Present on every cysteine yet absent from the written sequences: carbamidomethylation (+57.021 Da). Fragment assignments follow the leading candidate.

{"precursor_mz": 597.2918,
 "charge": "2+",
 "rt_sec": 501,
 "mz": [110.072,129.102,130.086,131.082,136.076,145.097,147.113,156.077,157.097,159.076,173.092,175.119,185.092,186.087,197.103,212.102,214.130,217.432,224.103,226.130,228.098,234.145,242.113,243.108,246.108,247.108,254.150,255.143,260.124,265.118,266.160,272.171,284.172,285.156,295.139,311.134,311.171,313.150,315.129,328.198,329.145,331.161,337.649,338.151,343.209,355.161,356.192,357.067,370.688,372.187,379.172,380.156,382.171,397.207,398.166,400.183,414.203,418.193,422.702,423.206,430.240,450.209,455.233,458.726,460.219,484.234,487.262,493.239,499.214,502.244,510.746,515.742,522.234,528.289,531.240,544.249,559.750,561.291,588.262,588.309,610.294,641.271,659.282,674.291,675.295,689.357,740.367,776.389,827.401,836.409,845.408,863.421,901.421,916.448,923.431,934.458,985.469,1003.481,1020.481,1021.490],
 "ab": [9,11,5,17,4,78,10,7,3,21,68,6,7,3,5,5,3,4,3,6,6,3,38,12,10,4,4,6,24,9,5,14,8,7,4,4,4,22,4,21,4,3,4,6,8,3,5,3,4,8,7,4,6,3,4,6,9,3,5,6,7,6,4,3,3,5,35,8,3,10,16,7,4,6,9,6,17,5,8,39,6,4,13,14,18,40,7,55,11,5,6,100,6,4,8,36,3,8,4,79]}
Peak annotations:
| m/z | ion |
|---|---|
| 131.082 | AS-CO internal |
| 145.097 | a2+ |
| 159.076 | AS internal |
| 173.092 | b2+ |
| 175.119 | y1+ |
| 228.098 | SAS-H2O internal |
| 242.113 | b3-H2O+ |
| 246.108 | SAS internal |
| 255.143 | y2-NH3+ |
| 260.124 | b3+ |
| 272.171 | y2+ |
| 313.150 | b4-H2O+ |
| 331.161 | b4+ |
| 343.209 | y3+ |
| 400.183 | b5-H2O+ |
| 418.193 | b5+ |
| 423.206 | y9-H2O++ |
| 430.240 | y4+ |
| 458.726 | y10-H2O++ |
| 487.262 | y5+ |
| 502.244 | y11-H2O++ |
| 588.262 | b7-H2O+ |
| 588.309 | y6+ |
| 689.357 | y7+ |
| 776.389 | y8+ |
| 845.408 | y9-H2O+ |
| 863.421 | y9+ |
| 916.448 | y10-H2O+ |
| 934.458 | y10+ |
| 1003.481 | y11-H2O+ |
| 1021.490 | y11+ |
Proposed sequence: TASASSTTGSAPR - 99%
Calculated mass: 1192.5684 Da; Mass error: +0.5 ppm; Explained intensity: 63%; Protein match: Predicted GTPase-activating protein (A0A0F7SID3); Location: 702-714; Precursor neutral mass: 1192.569 Da

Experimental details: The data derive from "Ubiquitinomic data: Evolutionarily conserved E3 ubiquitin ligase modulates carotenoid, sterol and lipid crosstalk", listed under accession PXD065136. The sample comes from Phaffia rhodozyma. Experimental condition: strain: CBS 6938; material: cells; time: 12 h culture; extract: K-ε-GG ubiquitin remnant peptide enrichment. Digestion of the proteins employed trypsin. Instrument = Q Exactive HF-X; fragmentation = HCD.